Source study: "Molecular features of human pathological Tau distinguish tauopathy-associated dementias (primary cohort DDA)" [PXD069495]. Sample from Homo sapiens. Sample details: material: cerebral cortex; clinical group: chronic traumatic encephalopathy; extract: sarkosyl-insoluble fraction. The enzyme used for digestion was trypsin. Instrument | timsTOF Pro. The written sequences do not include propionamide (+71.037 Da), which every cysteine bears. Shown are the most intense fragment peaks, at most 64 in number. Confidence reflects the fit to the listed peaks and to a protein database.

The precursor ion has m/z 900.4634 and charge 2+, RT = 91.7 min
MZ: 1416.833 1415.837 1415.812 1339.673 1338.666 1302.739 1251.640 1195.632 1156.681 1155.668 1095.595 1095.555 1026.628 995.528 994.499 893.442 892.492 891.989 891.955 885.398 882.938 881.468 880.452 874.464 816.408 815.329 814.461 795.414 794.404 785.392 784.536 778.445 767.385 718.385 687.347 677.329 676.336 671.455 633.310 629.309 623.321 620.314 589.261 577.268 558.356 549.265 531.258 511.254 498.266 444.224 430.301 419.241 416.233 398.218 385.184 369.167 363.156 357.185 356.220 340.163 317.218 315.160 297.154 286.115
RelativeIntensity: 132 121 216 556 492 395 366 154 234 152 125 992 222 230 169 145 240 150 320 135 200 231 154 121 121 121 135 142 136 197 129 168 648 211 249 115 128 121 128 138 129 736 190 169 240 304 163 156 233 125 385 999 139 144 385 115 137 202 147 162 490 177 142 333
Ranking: {"VNTFSGVTNLFSNPFR": "secure"}
Modified residues: none
Elemental formula: C82H122N22O24
Theoretical neutral mass: 1798.9002 Da
Error: +6.7 ppm
Bonds covered: 9 of 15
Observed mass: 1798.912 Da
Residues the ladder does not order: V1-T3, G6-V7, S12-N13, P14-R16
Labelled peaks: 419.241 y3, 620.314 y5, 767.385 y6, 880.452 y7, 994.499 y8, 1095.555 y9, 1251.640 y11, 1338.666 y12, 315.160 b3, 549.265 b5, 785.392 y14-NH3++, 297.154 b3-H2O, 444.224 b4-H2O, 531.258 b5-H2O, 589.261 b6-NH3, 687.347 b7-H2O, 891.955 parent-NH3++, 1339.673 y12 isotope